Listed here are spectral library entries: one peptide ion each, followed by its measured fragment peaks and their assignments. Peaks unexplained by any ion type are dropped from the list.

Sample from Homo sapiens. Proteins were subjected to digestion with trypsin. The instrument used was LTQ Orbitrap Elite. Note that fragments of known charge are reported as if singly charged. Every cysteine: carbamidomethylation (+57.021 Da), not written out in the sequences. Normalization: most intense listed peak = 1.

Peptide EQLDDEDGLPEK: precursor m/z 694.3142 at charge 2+
<peaks>
129.102 0.07 y1-H2O
147.113 0.10 y1
227.103 0.05 int. PE
240.098 0.46 b2-H2O
241.080 0.05 b2-NH3
258.108 0.31 b2
258.142 0.04 y2-H2O
276.156 0.03 y2
344.146 0.05 int. LDD
353.182 0.13 b3-H2O
355.199 0.05 y3-H2O
373.208 1.00 y3
486.292 0.04 y4
543.317 0.17 y5
583.240 0.09 b5-H2O
620.793 0.06 y11-H2O++
658.337 0.11 y6
712.278 0.04 b6-H2O
787.389 0.11 y7
902.399 0.17 y8
999.437 0.04 y9-H2O
1017.442 0.57 y9
1130.513 0.50 y10
</peaks>
Posterior probability: 99%

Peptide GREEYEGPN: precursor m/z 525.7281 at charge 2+
<peaks>
133.061 0.08 y1
136.076 0.18 Imm-Y
197.103 0.08 b2-NH3
213.087 0.16 y2-NH3
230.114 0.65 y2
270.108 0.10 y3-NH3
287.136 0.33 y3
472.217 0.18 b4
635.279 0.22 b5
736.327 0.18 a6
764.322 0.58 b6
793.350 0.11 a7
803.335 0.14 b7-H2O
821.342 1.00 b7
</peaks>
Posterior probability: 99%